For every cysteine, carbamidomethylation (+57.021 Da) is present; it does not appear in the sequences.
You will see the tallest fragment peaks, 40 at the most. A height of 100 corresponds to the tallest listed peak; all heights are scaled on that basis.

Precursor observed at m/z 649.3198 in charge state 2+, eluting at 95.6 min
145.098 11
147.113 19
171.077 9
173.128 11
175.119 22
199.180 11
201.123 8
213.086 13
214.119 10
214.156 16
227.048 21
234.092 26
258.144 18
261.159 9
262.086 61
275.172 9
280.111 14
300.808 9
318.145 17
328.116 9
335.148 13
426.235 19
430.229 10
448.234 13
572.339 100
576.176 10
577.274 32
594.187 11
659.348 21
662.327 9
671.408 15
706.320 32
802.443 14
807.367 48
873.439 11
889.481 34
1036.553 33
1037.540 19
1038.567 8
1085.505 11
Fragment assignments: [(147.113, "y1"), (275.172, "y2"), (572.339, "y5"), (671.408, "y6"), (802.443, "y7"), (889.481, "y8"), (1036.553, "y9"), (262.086, "b2"), (258.144, "y2-NH3"), (234.092, "a2"), (173.128, "int(SL-CO)"), (201.123, "int(SL)"), (426.235, "int(PSLQ)")]
Top hit: TCFSMVPSLQK 0.99
Calculated monoisotopic mass: 1296.6206 Da
Precursor mass error: +3.4 ppm
Matched intensity: 47%
Bond coverage: 7 of 10
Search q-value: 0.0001
Protein's organism: Rattus norvegicus
Order taken from the database: T1-C2, P7-L9

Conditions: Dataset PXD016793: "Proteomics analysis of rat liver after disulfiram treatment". The origin of the sample is Rattus norvegicus. Experimental condition: strain: Sprague-Dawley; material: liver; treatment: disulfiram; dose: 100 mg/kg body weight; medium: standard diet; time: 12 weeks. Digestion protease: trypsin. MS/MS on Q Exactive, fragmentation by HCD.